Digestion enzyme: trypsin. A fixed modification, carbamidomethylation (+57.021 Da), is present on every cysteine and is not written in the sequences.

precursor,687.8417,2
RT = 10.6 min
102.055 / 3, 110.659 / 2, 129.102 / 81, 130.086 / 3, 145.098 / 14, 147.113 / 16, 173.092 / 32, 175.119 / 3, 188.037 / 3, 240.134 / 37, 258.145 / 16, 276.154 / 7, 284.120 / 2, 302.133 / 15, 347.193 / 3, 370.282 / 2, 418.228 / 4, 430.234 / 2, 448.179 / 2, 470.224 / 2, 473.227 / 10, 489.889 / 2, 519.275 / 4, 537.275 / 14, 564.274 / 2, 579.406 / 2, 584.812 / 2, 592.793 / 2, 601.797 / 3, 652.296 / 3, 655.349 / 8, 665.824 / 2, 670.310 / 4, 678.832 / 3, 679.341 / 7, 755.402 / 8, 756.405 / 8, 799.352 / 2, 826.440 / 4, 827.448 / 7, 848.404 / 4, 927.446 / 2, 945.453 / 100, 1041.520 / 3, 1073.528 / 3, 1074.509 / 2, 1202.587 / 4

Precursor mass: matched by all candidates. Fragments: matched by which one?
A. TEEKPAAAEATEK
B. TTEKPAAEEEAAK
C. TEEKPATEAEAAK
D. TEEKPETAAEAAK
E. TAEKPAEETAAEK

Final answer: E, TAEKPAEETAAEK. How many b and y ions match? 3 for A, 2 for B, 2 for C, 2 for D and 15 for E.

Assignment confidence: 0.99
Fragment assignments: 147.113: y1 | 276.154: y2 | 347.193: y3 | 418.228: y4 | 519.275: y5 | 848.404: y8 | 945.453: y9 | 473.227: y9 2+ | 1073.528: y10 | 537.275: y10 2+ | 1202.587: y11 | 601.797: y11 2+ | 173.092: b2 | 302.133: b3 | 430.234: b4 | 129.102: y1-H2O | 130.086: y1-NH3 | 258.145: y2-H2O | 927.446: y9-H2O | 592.793: y11-H2O 2+ | 284.120: b3-H2O | 470.224: b9-H2O 2+ | 145.098: a2 | 678.832: precursor-H2O 2+ | 102.055: immonium E